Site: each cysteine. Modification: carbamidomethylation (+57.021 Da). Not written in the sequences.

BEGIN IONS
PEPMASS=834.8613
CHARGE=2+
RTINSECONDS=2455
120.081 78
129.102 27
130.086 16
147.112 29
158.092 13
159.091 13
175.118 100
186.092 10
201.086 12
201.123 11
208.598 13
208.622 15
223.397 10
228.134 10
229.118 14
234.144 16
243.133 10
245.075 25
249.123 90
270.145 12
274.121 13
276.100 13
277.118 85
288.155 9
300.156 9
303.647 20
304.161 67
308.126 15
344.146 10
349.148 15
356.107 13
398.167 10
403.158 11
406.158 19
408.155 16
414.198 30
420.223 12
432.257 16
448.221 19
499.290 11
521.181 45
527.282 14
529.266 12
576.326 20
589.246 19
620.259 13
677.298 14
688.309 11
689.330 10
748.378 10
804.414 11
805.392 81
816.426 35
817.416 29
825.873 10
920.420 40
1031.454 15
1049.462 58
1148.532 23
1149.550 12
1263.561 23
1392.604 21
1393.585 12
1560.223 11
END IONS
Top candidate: FEEDVEDGGDRWSK (very high)
PTMs: none
Molecular formula: C71H101N19O28
Precursor error: +1.0 ppm
Explained intensity: 53%
Cleavages seen: 11 of 13
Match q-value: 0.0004
Stretches of unproven order: F1-E2, G9-D10
Fragment assignments:
- 249.12: a2+
- 277.12: b2+
- 805.39: y7+
- 120.08: immonium F
- 1049.46: y9+
- 521.18: b4+
- 920.42: y8+
- 147.11: y1+
- 129.10: y1-H2O+
- 245.08: int ED
- 1263.56: y11+
- 1148.53: y10+
- 1392.60: y12+
- 576.33: y4+
- 406.16: b3+
- 130.09: y1-NH3+
- 234.14: y2+
- 1031.45: y9-H2O+
- 229.12: int VE
- 159.09: immonium W
- 620.26: b5+
- 420.22: y3+
- 201.12: int VE-CO
- 344.15: int EDV
- 748.38: y6+

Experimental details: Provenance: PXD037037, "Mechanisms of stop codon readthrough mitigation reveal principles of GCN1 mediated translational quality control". Species in the dataset: Caenorhabditis elegans and Homo sapiens. The proteins had been digested by trypsin. Acquisition details: instrument Q Exactive HF, fragmentation HCD.